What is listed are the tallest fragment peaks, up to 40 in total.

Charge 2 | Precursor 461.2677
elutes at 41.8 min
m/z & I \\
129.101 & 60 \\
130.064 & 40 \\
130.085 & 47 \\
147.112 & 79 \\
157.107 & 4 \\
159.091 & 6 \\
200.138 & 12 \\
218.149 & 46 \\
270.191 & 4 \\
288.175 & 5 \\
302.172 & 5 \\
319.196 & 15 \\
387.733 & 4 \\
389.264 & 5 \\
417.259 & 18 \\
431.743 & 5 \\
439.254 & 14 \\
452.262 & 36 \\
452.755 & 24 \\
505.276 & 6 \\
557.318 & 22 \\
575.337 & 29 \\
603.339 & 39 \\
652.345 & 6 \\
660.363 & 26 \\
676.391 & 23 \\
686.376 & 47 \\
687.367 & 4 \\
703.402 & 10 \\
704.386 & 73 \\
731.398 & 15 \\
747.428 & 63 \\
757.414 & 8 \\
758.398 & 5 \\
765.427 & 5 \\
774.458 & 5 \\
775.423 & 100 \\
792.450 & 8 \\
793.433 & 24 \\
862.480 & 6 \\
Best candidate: RLFWTAK
Est. probability: 0.99
Calculated mass: 920.5232 Da; Precursor mass error: -2.6 ppm; Explained intensity: 77%; Bonds covered: 6 of 6; Order taken from the database: none
Interpreted peaks: y1-H2O (129.101); y1-NH3 (130.085); y1 (147.112); imm(W) (159.091); y2-H2O (200.138); y2 (218.149); b2 (270.191); b4^2 (302.172); y3 (319.196); a3 (389.264); b3 (417.259); precursor-H2O^2 (452.262); precursor-NH3^2 (452.755); y4 (505.276); b4 (603.339); y5 (652.345); a5 (676.391); b5-H2O (686.376); b5 (704.386); a6 (747.428); b6-H2O (757.414); b6-NH3 (758.398); y6 (765.427); b6 (775.423)

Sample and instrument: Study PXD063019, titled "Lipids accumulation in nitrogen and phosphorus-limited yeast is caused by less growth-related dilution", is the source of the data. Organisms in this study: Yarrowia lipolytica and Rhodotorula toruloides. Sample details: strain: IFO0880; material: cells; method: label-free data-dependent acquisition, Orbitrap Fusion Lumos. The digestion used trypsin. Fragmentation mode: HCD.